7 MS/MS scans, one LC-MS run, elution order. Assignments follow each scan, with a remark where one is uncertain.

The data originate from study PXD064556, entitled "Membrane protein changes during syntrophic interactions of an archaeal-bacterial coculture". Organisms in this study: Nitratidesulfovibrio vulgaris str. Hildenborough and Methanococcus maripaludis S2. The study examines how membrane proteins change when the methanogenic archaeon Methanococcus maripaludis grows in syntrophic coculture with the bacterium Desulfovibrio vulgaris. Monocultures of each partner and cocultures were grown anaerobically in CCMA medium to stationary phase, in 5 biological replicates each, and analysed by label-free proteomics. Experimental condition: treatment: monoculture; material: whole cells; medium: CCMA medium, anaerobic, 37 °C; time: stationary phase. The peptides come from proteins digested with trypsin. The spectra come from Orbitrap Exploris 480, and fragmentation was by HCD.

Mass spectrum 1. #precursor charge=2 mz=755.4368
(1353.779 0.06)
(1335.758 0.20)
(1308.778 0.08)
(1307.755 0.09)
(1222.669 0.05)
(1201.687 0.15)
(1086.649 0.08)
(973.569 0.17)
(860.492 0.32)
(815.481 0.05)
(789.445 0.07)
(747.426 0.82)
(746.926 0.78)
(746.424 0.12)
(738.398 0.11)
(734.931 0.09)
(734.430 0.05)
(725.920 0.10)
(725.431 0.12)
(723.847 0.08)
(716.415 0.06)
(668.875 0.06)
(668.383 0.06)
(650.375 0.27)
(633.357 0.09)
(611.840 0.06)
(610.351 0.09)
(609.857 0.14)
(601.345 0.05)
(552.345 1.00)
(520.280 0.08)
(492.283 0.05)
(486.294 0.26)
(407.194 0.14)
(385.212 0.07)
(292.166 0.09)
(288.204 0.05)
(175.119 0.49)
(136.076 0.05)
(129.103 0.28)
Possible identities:
* YKDIIARPQHLR | very strong, 99%
Modified residues: none; Error: +1.0 ppm; Bond coverage: 7 of 11; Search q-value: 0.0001; Organism: Methanococcus maripaludis; Neutral mass: 1508.859 Da; Order not shown by the fragments: Y1-K2, A6-R7, P8-H10
Peaks accounted for:
(1353.779 0.06) (none)
(1335.758 0.20) (b11)
(1308.778 0.08) (none)
(1307.755 0.09) (a11)
(1222.669 0.05) (b10)
(1201.687 0.15) (y10-17)
(1086.649 0.08) (y9-17)
(973.569 0.17) (y8-17)
(860.492 0.32) (none)
(815.481 0.05) (none)
(789.445 0.07) (y6-17)
(747.426 0.82) (p-17^2 isotope)
(746.926 0.78) (p-17^2)
(746.424 0.12) (none)
(738.398 0.11) (none)
(734.931 0.09) (none)
(734.430 0.05) (none)
(725.920 0.10) (none)
(725.431 0.12) (none)
(723.847 0.08) (none)
(716.415 0.06) (none)
(668.875 0.06) (none)
(668.383 0.06) (b11^2)
(650.375 0.27) (y5)
(633.357 0.09) (b5)
(611.840 0.06) (b10^2)
(610.351 0.09) (none)
(609.857 0.14) (y10^2)
(601.345 0.05) (y10-17^2)
(552.345 1.00) (y9^2)
(520.280 0.08) (b4)
(492.283 0.05) (a4)
(486.294 0.26) (none)
(407.194 0.14) (b3)
(385.212 0.07) (none)
(292.166 0.09) (b2)
(288.204 0.05) (y2)
(175.119 0.49) (y1)
(136.076 0.05) (imm Y)
(129.103 0.28) (none)

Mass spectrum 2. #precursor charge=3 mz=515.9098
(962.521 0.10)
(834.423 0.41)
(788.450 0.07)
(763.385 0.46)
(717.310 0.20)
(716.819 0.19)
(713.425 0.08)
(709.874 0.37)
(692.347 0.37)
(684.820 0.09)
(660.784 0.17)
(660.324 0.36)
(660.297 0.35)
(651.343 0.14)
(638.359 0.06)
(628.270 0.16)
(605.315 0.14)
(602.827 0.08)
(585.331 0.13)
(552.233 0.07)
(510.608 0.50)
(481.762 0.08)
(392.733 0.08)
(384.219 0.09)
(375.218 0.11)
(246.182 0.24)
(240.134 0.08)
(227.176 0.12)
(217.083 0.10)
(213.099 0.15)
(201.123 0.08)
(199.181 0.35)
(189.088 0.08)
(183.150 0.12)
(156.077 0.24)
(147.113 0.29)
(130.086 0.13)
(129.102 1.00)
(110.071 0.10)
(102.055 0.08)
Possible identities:
* ILSEEEKDEM[Oxidation]IGH | strong, 90%
Modified residues: oxidation on M10; Error: +3.1 ppm; Bond coverage: 5 of 12; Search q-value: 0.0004; Organism: Methanococcus maripaludis; Neutral mass: 1544.708 Da; Order not shown by the fragments: S3-E4, E5-I11
Peaks accounted for:
(962.521 0.10) (none)
(834.423 0.41) (none)
(788.450 0.07) (none)
(763.385 0.46) (none)
(717.310 0.20) (none)
(716.819 0.19) (y12^2)
(713.425 0.08) (none)
(709.874 0.37) (none)
(692.347 0.37) (none)
(684.820 0.09) (y12-64^2)
(660.784 0.17) (none)
(660.324 0.36) (none)
(660.297 0.35) (none)
(651.343 0.14) (none)
(638.359 0.06) (none)
(628.270 0.16) (none)
(605.315 0.14) (none)
(602.827 0.08) (none)
(585.331 0.13) (none)
(552.233 0.07) (y9^2)
(510.608 0.50) (none)
(481.762 0.08) (none)
(392.733 0.08) (none)
(384.219 0.09) (none)
(375.218 0.11) (none)
(246.182 0.24) (none)
(240.134 0.08) (none)
(227.176 0.12) (b2)
(217.083 0.10) (none)
(213.099 0.15) (y2)
(201.123 0.08) (none)
(199.181 0.35) (a2)
(189.088 0.08) (none)
(183.150 0.12) (none)
(156.077 0.24) (y1)
(147.113 0.29) (none)
(130.086 0.13) (none)
(129.102 1.00) (none)
(110.071 0.10) (imm H)
(102.055 0.08) (imm E)

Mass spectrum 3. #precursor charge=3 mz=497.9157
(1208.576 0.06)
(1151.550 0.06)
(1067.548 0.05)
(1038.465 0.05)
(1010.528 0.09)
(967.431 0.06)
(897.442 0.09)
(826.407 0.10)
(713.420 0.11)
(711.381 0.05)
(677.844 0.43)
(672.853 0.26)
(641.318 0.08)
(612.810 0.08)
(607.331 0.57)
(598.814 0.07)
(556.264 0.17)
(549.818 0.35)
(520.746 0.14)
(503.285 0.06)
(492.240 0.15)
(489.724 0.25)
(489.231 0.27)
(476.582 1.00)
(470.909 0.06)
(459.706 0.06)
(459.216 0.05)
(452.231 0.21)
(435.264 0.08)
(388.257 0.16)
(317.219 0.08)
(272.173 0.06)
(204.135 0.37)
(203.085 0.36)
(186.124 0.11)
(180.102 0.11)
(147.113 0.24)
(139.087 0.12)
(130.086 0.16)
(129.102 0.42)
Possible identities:
* M[Oxidation]MDTQRPLDALGK | strong, 95%
Modified residues: oxidation on M1; Error: +2.1 ppm; Bond coverage: 10 of 12; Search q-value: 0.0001; Organism: Methanococcus maripaludis; Neutral mass: 1490.725 Da; Order not shown by the fragments: T4-Q5, P7-L8
Peaks accounted for:
(1208.576 0.06) (none)
(1151.550 0.06) (none)
(1067.548 0.05) (none)
(1038.465 0.05) (none)
(1010.528 0.09) (none)
(967.431 0.06) (none)
(897.442 0.09) (none)
(826.407 0.10) (none)
(713.420 0.11) (y7)
(711.381 0.05) (none)
(677.844 0.43) (none)
(672.853 0.26) (y12^2)
(641.318 0.08) (none)
(612.810 0.08) (none)
(607.331 0.57) (y11^2)
(598.814 0.07) (y11-17^2)
(556.264 0.17) (none)
(549.818 0.35) (y10^2)
(520.746 0.14) (none)
(503.285 0.06) (y5)
(492.240 0.15) (p-17^3)
(489.724 0.25) (none)
(489.231 0.27) (none)
(476.582 1.00) (p-64^3)
(470.909 0.06) (none)
(459.706 0.06) (none)
(459.216 0.05) (none)
(452.231 0.21) (none)
(435.264 0.08) (y8^2)
(388.257 0.16) (y4)
(317.219 0.08) (y3)
(272.173 0.06) (none)
(204.135 0.37) (y2)
(203.085 0.36) (none)
(186.124 0.11) (y2-18)
(180.102 0.11) (none)
(147.113 0.24) (y1)
(139.087 0.12) (none)
(130.086 0.16) (y1-17)
(129.102 0.42) (y1-18)

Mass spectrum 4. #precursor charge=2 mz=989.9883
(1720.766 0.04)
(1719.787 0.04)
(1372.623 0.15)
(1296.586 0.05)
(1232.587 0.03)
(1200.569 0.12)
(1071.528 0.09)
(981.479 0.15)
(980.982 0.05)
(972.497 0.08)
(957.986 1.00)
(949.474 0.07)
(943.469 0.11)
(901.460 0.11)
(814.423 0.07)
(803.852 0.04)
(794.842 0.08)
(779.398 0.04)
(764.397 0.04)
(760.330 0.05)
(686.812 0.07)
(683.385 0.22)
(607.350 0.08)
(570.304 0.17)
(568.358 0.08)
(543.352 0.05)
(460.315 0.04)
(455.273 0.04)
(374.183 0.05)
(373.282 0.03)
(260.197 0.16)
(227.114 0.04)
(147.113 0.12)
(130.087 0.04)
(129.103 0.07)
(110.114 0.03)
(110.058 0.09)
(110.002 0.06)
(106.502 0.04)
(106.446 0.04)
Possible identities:
* RGQILDMEQEGDM[Oxidation]SIIK | very strong, 99%
Modified residues: oxidation on M13; Error: +6.1 ppm; Bond coverage: 12 of 16; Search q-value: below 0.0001; Organism: Methanococcus maripaludis; Neutral mass: 1977.962 Da; Order not shown by the fragments: R1-I4, G11-D12
Peaks accounted for:
(1720.766 0.04) (none)
(1719.787 0.04) (none)
(1372.623 0.15) (b12)
(1296.586 0.05) (y11)
(1232.587 0.03) (y11-64)
(1200.569 0.12) (b10)
(1071.528 0.09) (b9)
(981.479 0.15) (p-17^2)
(980.982 0.05) (p-18^2)
(972.497 0.08) (y9-64)
(957.986 1.00) (p-64^2)
(949.474 0.07) (none)
(943.469 0.11) (b8)
(901.460 0.11) (none)
(814.423 0.07) (b7)
(803.852 0.04) (b14^2)
(794.842 0.08) (b14-18^2)
(779.398 0.04) (y7)
(764.397 0.04) (none)
(760.330 0.05) (b13^2)
(686.812 0.07) (b12^2)
(683.385 0.22) (b6)
(607.350 0.08) (y5)
(570.304 0.17) (none)
(568.358 0.08) (b5)
(543.352 0.05) (y5-64)
(460.315 0.04) (y4)
(455.273 0.04) (b4)
(374.183 0.05) (none)
(373.282 0.03) (y3)
(260.197 0.16) (y2)
(227.114 0.04) (none)
(147.113 0.12) (y1)
(130.087 0.04) (y1-17)
(129.103 0.07) (y1-18)
(110.114 0.03) (none)
(110.058 0.09) (none)
(110.002 0.06) (none)
(106.502 0.04) (none)
(106.446 0.04) (none)

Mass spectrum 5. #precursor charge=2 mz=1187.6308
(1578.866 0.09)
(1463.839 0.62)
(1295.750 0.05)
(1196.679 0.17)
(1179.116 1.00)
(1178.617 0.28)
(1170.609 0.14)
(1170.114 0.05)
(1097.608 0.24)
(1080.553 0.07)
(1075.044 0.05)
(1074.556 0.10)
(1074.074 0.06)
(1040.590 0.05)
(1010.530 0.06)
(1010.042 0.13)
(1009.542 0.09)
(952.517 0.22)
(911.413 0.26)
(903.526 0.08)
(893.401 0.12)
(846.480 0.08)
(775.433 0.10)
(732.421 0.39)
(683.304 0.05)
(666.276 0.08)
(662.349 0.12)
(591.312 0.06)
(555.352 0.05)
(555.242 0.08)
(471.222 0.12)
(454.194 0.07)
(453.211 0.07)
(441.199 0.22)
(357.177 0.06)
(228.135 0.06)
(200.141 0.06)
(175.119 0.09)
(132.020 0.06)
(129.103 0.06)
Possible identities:
* QVENPDLDPAVVGHKIASSLER | very strong, 99%
Modified residues: none; Error: +7.7 ppm; Bond coverage: 15 of 21; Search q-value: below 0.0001; Organism: Methanococcus maripaludis; Neutral mass: 2373.247 Da; Order not shown by the fragments: Q1-V2, P5-D6, P9-A10, S18-E21
Peaks accounted for:
(1578.866 0.09) (y15)
(1463.839 0.62) (y14)
(1295.750 0.05) (y12)
(1196.679 0.17) (y11)
(1179.116 1.00) (p-17^2)
(1178.617 0.28) (p-18^2)
(1170.609 0.14) (none)
(1170.114 0.05) (none)
(1097.608 0.24) (y10)
(1080.553 0.07) (none)
(1075.044 0.05) (none)
(1074.556 0.10) (none)
(1074.074 0.06) (none)
(1040.590 0.05) (y9)
(1010.530 0.06) (none)
(1010.042 0.13) (y19^2 isotope)
(1009.542 0.09) (y19^2)
(952.517 0.22) (y18^2)
(911.413 0.26) (b8)
(903.526 0.08) (y8)
(893.401 0.12) (b8-18)
(846.480 0.08) (y16^2)
(775.433 0.10) (y7)
(732.421 0.39) (y14^2)
(683.304 0.05) (b6)
(666.276 0.08) (b6-17)
(662.349 0.12) (y6)
(591.312 0.06) (y5)
(555.352 0.05) (none)
(555.242 0.08) (none)
(471.222 0.12) (b4)
(454.194 0.07) (b4-17)
(453.211 0.07) (b4-18)
(441.199 0.22) (int(PDLD))
(357.177 0.06) (b3)
(228.135 0.06) (b2)
(200.141 0.06) (a2)
(175.119 0.09) (y1)
(132.020 0.06) (none)
(129.103 0.06) (none)

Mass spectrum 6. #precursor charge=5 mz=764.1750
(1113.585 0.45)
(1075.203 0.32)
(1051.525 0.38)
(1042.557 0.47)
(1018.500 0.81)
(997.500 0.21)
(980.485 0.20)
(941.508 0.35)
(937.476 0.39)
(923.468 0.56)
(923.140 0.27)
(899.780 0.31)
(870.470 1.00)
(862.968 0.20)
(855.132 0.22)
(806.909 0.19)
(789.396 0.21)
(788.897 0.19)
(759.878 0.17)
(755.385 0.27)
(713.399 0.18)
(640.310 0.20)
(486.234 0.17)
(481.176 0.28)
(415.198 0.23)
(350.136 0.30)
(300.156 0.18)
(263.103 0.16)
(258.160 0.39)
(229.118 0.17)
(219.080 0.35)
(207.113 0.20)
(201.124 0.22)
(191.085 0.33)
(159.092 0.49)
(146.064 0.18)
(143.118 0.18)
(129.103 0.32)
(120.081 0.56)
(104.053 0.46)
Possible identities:
* MSFDLAVNELGGHSLMM[Oxidation]NEGEIHLGKKESIADTAR | weak, 45%
* MSFDLAVNELGGHSLM[Oxidation]MNEGEIHLGKKESIADTAR | weak, 45%
Same sequence; the site is what is uncertain.
Organism: Methanococcus maripaludis; Neutral mass: 3815.839 Da
Peaks accounted for for the first candidate:
(1113.585 0.45) (none)
(1075.203 0.32) (y30^3)
(1051.525 0.38) (y29^3)
(1042.557 0.47) (none)
(1018.500 0.81) (y28^3)
(997.500 0.21) (none)
(980.485 0.20) (y27^3)
(941.508 0.35) (none)
(937.476 0.39) (y26^3)
(923.468 0.56) (none)
(923.140 0.27) (none)
(899.780 0.31) (y25^3)
(870.470 1.00) (none)
(862.968 0.20) (y16^2)
(855.132 0.22) (none)
(806.909 0.19) (none)
(789.396 0.21) (none)
(788.897 0.19) (none)
(759.878 0.17) (none)
(755.385 0.27) (none)
(713.399 0.18) (y13^2)
(640.310 0.20) (none)
(486.234 0.17) (none)
(481.176 0.28) (b4)
(415.198 0.23) (none)
(350.136 0.30) (int(SFD))
(300.156 0.18) (int(DLA))
(263.103 0.16) (none)
(258.160 0.39) (none)
(229.118 0.17) (none)
(219.080 0.35) (b2)
(207.113 0.20) (none)
(201.124 0.22) (none)
(191.085 0.33) (a2)
(159.092 0.49) (none)
(146.064 0.18) (none)
(143.118 0.18) (none)
(129.103 0.32) (none)
(120.081 0.56) (imm F)
(104.053 0.46) (imm M)
Likely interfering peptide: DLWATAPAAIAGQDK [z=2] - b2 229.118, b3 415.198, b4 486.234, y9 870.470, y10 941.508, y11 1042.557

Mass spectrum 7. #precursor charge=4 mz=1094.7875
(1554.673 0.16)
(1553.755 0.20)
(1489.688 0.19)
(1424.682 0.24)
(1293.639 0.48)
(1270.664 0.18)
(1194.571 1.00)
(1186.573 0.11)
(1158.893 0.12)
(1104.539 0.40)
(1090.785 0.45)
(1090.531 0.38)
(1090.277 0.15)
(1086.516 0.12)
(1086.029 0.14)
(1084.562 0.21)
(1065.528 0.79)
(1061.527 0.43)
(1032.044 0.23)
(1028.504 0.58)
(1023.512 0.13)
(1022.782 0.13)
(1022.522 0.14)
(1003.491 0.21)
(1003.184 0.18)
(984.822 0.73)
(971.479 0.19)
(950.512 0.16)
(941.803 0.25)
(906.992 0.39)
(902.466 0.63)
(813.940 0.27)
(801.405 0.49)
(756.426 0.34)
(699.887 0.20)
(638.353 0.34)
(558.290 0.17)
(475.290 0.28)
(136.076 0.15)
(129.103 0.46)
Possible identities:
* KGNEDGADAIISVKLDSVSYKSEETGEEMVEYTYYGTAVK | strong, 90%
Modified residues: none; Error: +14.4 ppm; Bond coverage: 14 of 39; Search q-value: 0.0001; Organism: Methanococcus maripaludis; Neutral mass: 4375.121 Da; Order not shown by the fragments: K1-V13, L15-D16, S17-V18, S19-Y20, K21-E27, G36-K40
Peaks accounted for:
(1554.673 0.16) (none)
(1553.755 0.20) (y27^2)
(1489.688 0.19) (y26^2)
(1424.682 0.24) (y12)
(1293.639 0.48) (y11)
(1270.664 0.18) (none)
(1194.571 1.00) (y10)
(1186.573 0.11) (none)
(1158.893 0.12) (b32^3)
(1104.539 0.40) (b31^3)
(1090.785 0.45) (p-17^4 isotope)
(1090.531 0.38) (p-17^4)
(1090.277 0.15) (p-18^4)
(1086.516 0.12) (none)
(1086.029 0.14) (none)
(1084.562 0.21) (none)
(1065.528 0.79) (y9)
(1061.527 0.43) (b30^3)
(1032.044 0.23) (b20^2)
(1028.504 0.58) (b29^3)
(1023.512 0.13) (b20-17^2)
(1022.782 0.13) (none)
(1022.522 0.14) (none)
(1003.491 0.21) (none)
(1003.184 0.18) (none)
(984.822 0.73) (b28^3)
(971.479 0.19) (none)
(950.512 0.16) (none)
(941.803 0.25) (b27^3)
(906.992 0.39) (b18^2)
(902.466 0.63) (y8)
(813.940 0.27) (b16^2)
(801.405 0.49) (y7)
(756.426 0.34) (none)
(699.887 0.20) (none)
(638.353 0.34) (y6)
(558.290 0.17) (none)
(475.290 0.28) (y5)
(136.076 0.15) (imm Y)
(129.103 0.46) (y1-18)